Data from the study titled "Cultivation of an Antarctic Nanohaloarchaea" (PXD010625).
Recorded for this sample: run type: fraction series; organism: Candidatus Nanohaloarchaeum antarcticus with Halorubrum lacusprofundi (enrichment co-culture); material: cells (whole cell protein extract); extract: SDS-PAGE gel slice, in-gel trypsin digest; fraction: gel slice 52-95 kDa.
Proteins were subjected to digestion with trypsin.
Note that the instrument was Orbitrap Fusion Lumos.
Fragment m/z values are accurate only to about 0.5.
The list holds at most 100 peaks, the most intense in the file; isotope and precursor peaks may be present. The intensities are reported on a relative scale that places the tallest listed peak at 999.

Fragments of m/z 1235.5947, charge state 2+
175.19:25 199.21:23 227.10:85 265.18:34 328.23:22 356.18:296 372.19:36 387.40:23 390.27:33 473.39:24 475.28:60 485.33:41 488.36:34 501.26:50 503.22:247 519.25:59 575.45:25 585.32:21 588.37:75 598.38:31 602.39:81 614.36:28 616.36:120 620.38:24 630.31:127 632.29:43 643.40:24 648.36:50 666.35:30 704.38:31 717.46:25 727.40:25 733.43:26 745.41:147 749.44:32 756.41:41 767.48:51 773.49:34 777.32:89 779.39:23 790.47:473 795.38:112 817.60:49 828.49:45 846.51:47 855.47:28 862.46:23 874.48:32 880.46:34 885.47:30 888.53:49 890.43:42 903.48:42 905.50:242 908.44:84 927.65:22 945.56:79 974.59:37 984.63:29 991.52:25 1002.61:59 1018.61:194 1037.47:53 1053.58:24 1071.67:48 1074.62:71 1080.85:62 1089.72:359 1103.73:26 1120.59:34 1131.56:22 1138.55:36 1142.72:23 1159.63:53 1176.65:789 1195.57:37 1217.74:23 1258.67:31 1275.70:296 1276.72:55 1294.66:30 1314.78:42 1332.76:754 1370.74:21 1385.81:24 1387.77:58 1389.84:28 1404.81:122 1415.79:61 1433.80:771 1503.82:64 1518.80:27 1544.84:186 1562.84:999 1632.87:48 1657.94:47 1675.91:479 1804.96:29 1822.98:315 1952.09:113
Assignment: EYPEEFIETGVSAIDGMNTLVR
Estimated probability: 0.99
Alternatives: nothing close
Share of listed intensity explained: 73%
Cleavages seen: 17 of 21
Stretches of unproven order: E1-P3, S12-A13, L20-V21
Fragment assignments:
ion	m/z
y15	1562.84
y11	1176.65
y14	1433.80
y13	1332.76
y16	1675.91
y7	790.47
y10 or y20^2+	1089.72
y17	1822.98
y12	1275.70
y8	905.50
y9	1018.61
y15-18	1544.84
b5-18	630.31
y18	1952.09
b6	795.38
b6-18	777.32
b7	908.44
y5	602.39
y14-18	1415.79
b4	519.25
y11-17	1159.63
b8	1037.47
b4-18	501.26
b5	648.36
y8-17	888.53
y10-18	1071.67
y16-18	1657.94
b7-18	890.43
y13-18	1314.78
b10	1195.57
b3-18	372.19
b9	1138.55
a7	880.46
a2	265.18
y4	488.36
b9-18	1120.59
y7-17	773.49
b3	390.27
y12-17	1258.67
b11	1294.66
y17-18	1804.96
y6	733.43
y14^2+	717.46
y1	175.19
a5	620.38
y3	387.40
y5-17	585.32